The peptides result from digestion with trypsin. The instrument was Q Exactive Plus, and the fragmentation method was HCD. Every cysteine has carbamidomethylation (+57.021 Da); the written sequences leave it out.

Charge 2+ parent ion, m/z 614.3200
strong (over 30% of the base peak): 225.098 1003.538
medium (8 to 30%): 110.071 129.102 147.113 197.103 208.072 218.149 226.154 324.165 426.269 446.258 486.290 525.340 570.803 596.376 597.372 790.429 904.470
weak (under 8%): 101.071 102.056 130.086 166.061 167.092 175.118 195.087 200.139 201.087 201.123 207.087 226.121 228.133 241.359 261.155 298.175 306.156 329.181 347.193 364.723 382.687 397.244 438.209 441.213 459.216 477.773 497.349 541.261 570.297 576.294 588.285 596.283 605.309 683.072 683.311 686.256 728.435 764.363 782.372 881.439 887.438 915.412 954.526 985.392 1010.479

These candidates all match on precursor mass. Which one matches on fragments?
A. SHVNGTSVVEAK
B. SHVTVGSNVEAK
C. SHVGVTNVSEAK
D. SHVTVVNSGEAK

SHVNGTSVVEAK, listed as A. The number of matched b and y ions is 17 for A, 13 for B, 11 for C and 11 for D.

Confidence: 0.99
Matched peaks: y1 = 147.11, y2 = 218.15, y3 = 347.19, y4 = 446.26, y8 = 790.43, y9 = 904.47, y10 = 1003.54, y11 2+ = 570.80, b2 = 225.10, b3 = 324.17, b4 = 438.21, b6 = 596.28, b7 = 683.31, b8 = 782.37, b9 = 881.44, b10 = 1010.48, b11 2+ = 541.26, y1-H2O = 129.10, y1-NH3 = 130.09, y2-H2O = 200.14, y2-NH3 = 201.12, y3-H2O = 329.18, y9-NH3 = 887.44, b2-H2O = 207.09, b3-H2O = 306.16, b8-H2O = 764.36, b8-H2O 2+ = 382.69, a2 = 197.10, prec-H2O 2+ = 605.31, int(EA) = 201.09, imm. E = 102.06, imm. H = 110.07